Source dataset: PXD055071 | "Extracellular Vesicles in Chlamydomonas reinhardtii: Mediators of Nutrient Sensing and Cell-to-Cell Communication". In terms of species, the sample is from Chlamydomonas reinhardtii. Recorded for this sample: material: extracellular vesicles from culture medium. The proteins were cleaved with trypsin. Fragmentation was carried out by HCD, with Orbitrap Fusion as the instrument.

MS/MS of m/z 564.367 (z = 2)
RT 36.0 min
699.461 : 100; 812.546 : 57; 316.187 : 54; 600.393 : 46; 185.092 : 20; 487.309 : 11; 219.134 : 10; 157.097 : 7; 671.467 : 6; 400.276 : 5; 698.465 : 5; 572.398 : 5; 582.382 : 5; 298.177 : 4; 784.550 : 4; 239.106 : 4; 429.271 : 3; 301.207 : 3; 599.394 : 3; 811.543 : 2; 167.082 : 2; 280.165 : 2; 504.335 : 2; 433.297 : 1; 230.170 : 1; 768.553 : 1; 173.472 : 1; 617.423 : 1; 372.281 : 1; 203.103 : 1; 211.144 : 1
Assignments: 219.134 y2 | 316.187 y3 | 429.271 y4 | 301.207 b1 | 400.276 b2 | 487.309 b3 | 600.393 b4 | 699.461 b5 | 812.546 b6 | 298.177 y3-H2O | 582.382 b4-H2O | 372.281 a2 | 572.398 a4 | 671.467 a5 | 784.550 a6 | 157.097 int PS-CO | 167.082 int PS-H2O | 185.092 int PS | 211.144 int LP | 230.170 tag ion
Best candidate: [+229.1629]-AVSLVLPSL
Confidence in the match: near certain, 99%
PTMs: a TMT 6/10/11-plex tag on the N-terminus; Formula: C50[13C]4H95N10[15N]O14; Theoretical neutral mass: 1126.7165 Da; Matched intensity: 94%; Bonds covered: 7 of 8; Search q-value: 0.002; Termini: one end was not made by the enzyme